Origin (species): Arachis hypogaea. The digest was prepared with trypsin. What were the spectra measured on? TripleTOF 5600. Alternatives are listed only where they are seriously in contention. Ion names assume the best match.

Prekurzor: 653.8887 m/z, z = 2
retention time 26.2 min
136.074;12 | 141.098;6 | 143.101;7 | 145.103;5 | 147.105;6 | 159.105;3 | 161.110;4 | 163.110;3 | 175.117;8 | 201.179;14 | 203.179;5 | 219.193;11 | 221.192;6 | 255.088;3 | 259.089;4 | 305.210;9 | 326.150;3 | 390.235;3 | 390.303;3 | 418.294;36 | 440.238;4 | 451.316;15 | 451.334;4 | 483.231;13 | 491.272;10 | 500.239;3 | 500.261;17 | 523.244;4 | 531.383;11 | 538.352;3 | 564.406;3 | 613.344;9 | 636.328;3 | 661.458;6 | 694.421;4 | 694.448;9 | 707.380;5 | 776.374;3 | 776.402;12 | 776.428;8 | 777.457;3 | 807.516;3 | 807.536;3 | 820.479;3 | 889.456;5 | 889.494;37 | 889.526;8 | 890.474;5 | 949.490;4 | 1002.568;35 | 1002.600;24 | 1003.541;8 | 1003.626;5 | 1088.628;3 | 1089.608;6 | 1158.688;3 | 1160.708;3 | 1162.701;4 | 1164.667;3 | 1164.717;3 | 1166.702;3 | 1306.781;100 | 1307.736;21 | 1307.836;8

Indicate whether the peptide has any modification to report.
Yes, as follows: an iTRAQ 8-plex tag on the N-terminus.

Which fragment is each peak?
1306.781 → precursor
889.494 → y(8)
418.294 → b(1)
500.261 → y(5)
483.231 → y(5)-NH3
136.074 → immonium Y
776.402 → y(7)
531.383 → b(2)
613.344 → y(6)
694.448 → b(3)
175.117 → y(1)
390.303 → a(1)
326.150 → int. PGGN
807.536 → b(4)

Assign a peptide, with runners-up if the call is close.
(itraq8)-ILYLPGGNR
Probability: 0.99